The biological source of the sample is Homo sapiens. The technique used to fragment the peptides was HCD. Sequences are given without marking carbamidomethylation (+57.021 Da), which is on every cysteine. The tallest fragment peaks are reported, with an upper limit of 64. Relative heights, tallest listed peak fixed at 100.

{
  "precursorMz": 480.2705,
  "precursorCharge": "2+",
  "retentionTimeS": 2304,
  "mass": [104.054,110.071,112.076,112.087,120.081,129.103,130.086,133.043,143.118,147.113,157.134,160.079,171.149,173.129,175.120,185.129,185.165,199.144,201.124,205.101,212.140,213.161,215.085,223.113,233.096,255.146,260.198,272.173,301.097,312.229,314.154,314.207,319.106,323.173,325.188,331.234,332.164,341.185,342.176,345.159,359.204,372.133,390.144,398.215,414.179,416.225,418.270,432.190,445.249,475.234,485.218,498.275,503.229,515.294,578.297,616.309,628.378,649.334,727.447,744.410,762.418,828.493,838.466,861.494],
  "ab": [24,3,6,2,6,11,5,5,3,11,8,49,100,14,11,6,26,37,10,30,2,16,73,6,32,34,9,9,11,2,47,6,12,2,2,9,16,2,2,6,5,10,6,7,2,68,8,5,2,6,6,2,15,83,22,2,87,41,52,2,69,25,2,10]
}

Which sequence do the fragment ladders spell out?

The 2+ precursor at m/z 480.2705 corresponds to a neutral mass of 958.526 Da.

y ions in order from the C-terminus, measured from water plus a proton (19.018):
y1 175.120: +156.102 = R
y2 272.173: +97.053 = P
y3 359.204: +87.031 = S
y4 416.225: +57.021 = G
y5 515.294: +99.069 = V
y6 628.378: +113.084 = L/I
y7 727.447: +99.069 = V
y8 828.493: +101.046 = T
From: last y ion; to: whole peptide (MH+); difference: 131.04 = M

The b ladder begins at 1.007 (a proton) and is read from the N-terminus:
b2 233.096: +232.089 = a mass that would fit M + T
b3 332.164: +99.068 = V
b4 445.249: +113.085 = L/I

Matched to MTVLVGSPR, 958.527 Da calc. These steps cannot tell L from I.

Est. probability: 99%
Explained peaks: imm M = 104.054 | imm R-NH3 = 112.087 | int TV-CO = 173.129 | y(1) = 175.120 | int VL-CO = 185.165 | int TV = 201.124 | a(2) = 205.101 | int VL = 213.161 | b(2)-H2O = 215.085 | b(2) = 233.096 | y(2)-NH3 = 255.146 | y(2) = 272.173 | int VLV = 312.229 | b(3)-H2O = 314.154 | int TVL = 314.207 | b(3) = 332.164 | int VGSP = 341.185 | y(3)-NH3 = 342.176 | y(3) = 359.204 | y(4)-H2O = 398.215 | y(4) = 416.225 | b(4) = 445.249 | y(5) = 515.294 | y(6) = 628.378 | y(7) = 727.447 | y(8) = 828.493